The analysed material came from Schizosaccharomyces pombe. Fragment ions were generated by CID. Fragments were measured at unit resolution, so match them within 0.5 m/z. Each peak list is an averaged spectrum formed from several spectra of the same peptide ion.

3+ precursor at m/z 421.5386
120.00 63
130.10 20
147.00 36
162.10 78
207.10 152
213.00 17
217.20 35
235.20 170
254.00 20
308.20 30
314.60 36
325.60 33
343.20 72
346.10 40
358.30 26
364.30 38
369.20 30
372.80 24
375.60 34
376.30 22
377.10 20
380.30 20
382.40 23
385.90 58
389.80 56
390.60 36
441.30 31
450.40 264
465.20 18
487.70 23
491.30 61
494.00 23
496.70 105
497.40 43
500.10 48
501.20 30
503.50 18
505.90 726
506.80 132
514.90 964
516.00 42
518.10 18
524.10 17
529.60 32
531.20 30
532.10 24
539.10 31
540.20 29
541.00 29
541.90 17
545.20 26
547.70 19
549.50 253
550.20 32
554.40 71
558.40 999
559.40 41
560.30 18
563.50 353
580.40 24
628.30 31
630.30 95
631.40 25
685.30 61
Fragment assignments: 207.10 a2; 235.20 b2; 364.30 b3; 450.40 y9++; 491.30 y5; 505.90 y10-H2O++; 514.90 y10++; 549.50 y11-H2O++; 558.40 y11++; 628.30 y6; 685.30 y7
Interpretation: FSETLGHGTADK, probability 99%
Modifications: none; Elemental formula: C54H83N15O20; Calculated mass: 1261.5939 Da; Explained intensity: 62%; Bond coverage: 6 of 11; Species: Schizosaccharomyces pombe; Residues the ladder does not order: T4-L5, G8-K12